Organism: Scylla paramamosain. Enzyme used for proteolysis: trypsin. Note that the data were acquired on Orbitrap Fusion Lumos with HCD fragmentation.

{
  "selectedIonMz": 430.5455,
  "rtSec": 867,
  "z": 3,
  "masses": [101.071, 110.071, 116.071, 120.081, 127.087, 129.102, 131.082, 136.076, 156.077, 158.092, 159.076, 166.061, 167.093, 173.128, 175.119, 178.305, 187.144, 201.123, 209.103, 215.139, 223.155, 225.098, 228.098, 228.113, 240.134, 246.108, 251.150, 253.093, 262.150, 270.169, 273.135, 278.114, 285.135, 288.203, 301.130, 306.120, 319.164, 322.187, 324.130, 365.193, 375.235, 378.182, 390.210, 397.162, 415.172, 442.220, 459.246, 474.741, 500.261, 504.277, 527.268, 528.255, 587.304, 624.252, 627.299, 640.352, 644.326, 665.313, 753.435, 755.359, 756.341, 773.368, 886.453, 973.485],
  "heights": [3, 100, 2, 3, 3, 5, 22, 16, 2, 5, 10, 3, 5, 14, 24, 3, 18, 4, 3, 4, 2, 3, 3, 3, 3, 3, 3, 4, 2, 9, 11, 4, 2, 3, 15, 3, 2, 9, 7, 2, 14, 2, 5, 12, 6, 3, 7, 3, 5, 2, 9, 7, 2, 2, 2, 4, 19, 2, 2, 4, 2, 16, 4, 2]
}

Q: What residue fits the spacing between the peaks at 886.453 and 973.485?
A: Measured gap 87.032 versus residue mass 87.032: a match to serine (S).

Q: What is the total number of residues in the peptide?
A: Peptide length = 12 residues.

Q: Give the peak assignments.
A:
y1 +R	175.119
y2 +F	322.187
y3 +H	459.246
y4 +Q	587.304
y5 +G	644.326
y6 +E	773.368
y7 +L	886.453
y8 +S	973.485
b2 +SA	159.076
y1-NH3	158.092
y3-NH3	442.220
y5-NH3	627.299
y6-H2O	755.359
y6-NH3	756.341
y6-H2O++	378.182
a2	131.082
internal SL-CO	173.128
internal SL	201.123
internal TGS-H2O	228.098
internal TGS	246.108
internal HF	285.135
immonium Q	101.071
immonium H	110.071
immonium F	120.081

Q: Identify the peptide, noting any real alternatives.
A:
  SATGSLEGQHFR (confidence 99%)